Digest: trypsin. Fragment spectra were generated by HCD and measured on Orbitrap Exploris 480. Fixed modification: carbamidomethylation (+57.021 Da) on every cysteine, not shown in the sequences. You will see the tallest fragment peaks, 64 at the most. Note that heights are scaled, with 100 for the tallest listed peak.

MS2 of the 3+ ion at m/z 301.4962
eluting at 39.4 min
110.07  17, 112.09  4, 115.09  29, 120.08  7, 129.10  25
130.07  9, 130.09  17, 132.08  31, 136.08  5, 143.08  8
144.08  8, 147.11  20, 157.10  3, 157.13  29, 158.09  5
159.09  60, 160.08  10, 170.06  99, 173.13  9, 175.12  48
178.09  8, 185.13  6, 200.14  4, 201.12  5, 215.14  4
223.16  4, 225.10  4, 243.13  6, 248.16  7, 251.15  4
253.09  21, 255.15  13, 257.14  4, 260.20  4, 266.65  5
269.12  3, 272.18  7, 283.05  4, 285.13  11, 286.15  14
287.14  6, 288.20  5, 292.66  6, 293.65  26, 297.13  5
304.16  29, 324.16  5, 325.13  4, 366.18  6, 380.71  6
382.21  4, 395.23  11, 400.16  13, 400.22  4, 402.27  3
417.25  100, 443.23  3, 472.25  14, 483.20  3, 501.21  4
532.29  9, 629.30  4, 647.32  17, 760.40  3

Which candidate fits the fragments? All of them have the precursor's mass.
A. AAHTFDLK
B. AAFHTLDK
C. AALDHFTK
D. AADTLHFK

C. How many b and y ions match? 5 for A, 4 for B, 10 for C and 4 for D.

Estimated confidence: very high, 99%
Ion assignments:
110.07: H immonium
115.09: a2+
120.08: F immonium
129.10: y1-H2O+
130.09: y1-NH3+
143.08: b2+
147.11: y1+
248.16: y2+
266.65: y4++
324.16: y5++
380.71: y6++
395.23: y3+
532.29: y4+
629.30: y5-H2O+
647.32: y5+
760.40: y6+